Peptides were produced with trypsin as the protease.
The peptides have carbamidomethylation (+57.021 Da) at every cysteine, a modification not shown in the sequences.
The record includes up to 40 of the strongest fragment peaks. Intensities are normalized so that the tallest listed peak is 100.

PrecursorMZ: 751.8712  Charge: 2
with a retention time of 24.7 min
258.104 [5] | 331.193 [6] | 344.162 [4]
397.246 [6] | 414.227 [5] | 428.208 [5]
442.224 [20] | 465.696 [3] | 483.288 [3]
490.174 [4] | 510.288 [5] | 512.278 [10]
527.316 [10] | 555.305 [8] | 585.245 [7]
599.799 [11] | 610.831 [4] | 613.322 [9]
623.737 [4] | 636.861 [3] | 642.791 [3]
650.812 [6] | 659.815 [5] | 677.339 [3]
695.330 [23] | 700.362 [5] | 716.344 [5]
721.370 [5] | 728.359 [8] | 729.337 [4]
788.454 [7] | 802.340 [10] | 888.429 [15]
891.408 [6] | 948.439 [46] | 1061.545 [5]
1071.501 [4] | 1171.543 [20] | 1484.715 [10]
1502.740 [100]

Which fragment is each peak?
397.246 = y3 +HIK, 512.278 = y4 +D, 613.322 = y5 +T, 728.359 = y6 +D, 891.408 = y7 +Y, 948.439 = y8 +G, 1061.545 = y9 +L, 659.815 = y11²⁺ +EQ, 695.330 = y12²⁺ +A, 442.224 = b4, 555.305 = b5 +L, 1171.543 = y10-H2O, 650.812 = y11-H2O²⁺, 527.316 = a5, 1502.740 = precursor, 428.208 = internal EQLG

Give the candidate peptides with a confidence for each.
IAEQLGYDTDHIK (confidence 0.99)